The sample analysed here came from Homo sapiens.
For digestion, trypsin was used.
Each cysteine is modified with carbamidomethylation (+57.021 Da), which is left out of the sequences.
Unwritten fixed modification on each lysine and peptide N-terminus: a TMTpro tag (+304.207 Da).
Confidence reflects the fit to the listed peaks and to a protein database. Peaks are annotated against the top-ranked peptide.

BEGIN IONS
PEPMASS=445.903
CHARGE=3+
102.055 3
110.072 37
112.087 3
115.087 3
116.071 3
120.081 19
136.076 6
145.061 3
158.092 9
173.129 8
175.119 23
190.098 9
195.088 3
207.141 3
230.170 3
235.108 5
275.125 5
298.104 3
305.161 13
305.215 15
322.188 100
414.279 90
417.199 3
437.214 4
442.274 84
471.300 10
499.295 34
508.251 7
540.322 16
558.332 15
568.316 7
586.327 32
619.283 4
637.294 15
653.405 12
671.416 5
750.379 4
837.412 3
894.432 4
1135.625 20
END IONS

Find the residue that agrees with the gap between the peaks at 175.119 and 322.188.
The residue matching the gap of 147.069 is phenylalanine (F), residue mass 147.068.

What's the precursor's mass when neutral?
1334.687 Da, found by subtracting 1.00728 from the m/z and multiplying the difference by 3.

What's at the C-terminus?
Arginine (R).

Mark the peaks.
y1 at 175.119, y2 at 322.188, y3 at 437.214, y4 at 508.251, y5 at 637.294, y6 at 750.379, y7 at 837.412, y8 at 894.432, b1 at 442.274, b2 at 499.295, b3 at 586.327, y1-NH3 at 158.092, y2-NH3 at 305.161, y5-H2O at 619.283, b3-H2O at 568.316, a1 at 414.279, a2 at 471.300, a3 at 558.332, int(GS) at 145.061, immonium E at 102.055, immonium H at 110.072, immonium R-NH3 at 112.087, immonium F at 120.081, intact tag at 305.215

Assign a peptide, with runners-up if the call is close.
HGSIEADFR
Confidence: 99%
Other possibilities: none close

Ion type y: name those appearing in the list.
y1, y2, y3, y4, y5, y6, y7 and y8.

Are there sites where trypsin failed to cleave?
There are none.

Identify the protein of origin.
S-adenosyl-L-methionine-dependent tRNA 4-demethylwyosine synthase TYW1 (TYW1, Q9NV66), residues 222 to 230.

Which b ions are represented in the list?
b1, b2 and b3.